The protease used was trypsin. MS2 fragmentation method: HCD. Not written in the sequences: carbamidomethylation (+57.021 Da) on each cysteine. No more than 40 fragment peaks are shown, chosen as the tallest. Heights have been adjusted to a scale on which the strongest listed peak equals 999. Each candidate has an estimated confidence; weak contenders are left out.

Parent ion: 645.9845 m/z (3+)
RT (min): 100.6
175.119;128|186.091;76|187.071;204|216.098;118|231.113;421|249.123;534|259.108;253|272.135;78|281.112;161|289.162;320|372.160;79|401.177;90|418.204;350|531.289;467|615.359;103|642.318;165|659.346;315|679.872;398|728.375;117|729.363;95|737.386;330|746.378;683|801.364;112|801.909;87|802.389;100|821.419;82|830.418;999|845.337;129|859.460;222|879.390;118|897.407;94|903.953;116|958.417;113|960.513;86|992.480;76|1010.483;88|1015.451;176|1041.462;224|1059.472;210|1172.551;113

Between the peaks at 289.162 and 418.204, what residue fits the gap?
The residue mass of glutamate (E) is 129.043, which matches the gap of 129.042.

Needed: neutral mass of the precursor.
(m/z − 1.00728) × 3 = 1934.932 Da.

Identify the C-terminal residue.
Arginine, written R.

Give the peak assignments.
m/z 175.119: y1 +R
m/z 289.162: y2 +N
m/z 418.204: y3 +E
m/z 531.289: y4 +I
m/z 659.346: y5 +Q
m/z 746.378: y6 +S
m/z 859.460: y7 +L
m/z 960.513: y8 +T
m/z 679.872: y11^2 +ERL
m/z 737.386: y12^2 +D
m/z 801.909: y13^2 +E
m/z 830.418: y14^2 +G
m/z 903.953: y15^2 +F
m/z 272.135: y2-NH3
m/z 401.177: y3-NH3
m/z 642.318: y5-NH3
m/z 728.375: y6-H2O
m/z 821.419: y14-H2O^2
m/z 259.108: b2-H2O
m/z 845.337: b7-H2O
m/z 1059.472: b9-H2O
m/z 1172.551: b10-H2O
m/z 249.123: a2
m/z 187.071: internal GE
m/z 216.098: internal SQ

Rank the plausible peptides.
- EFGEDERLTLSQIENR [99%]

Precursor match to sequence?
The m/z calculates to 645.9851, so the error is -0.9 ppm.

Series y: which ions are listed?
y1, y2, y3, y4, y5, y6, y7, y8, y11, y12, y13, y14 and y15.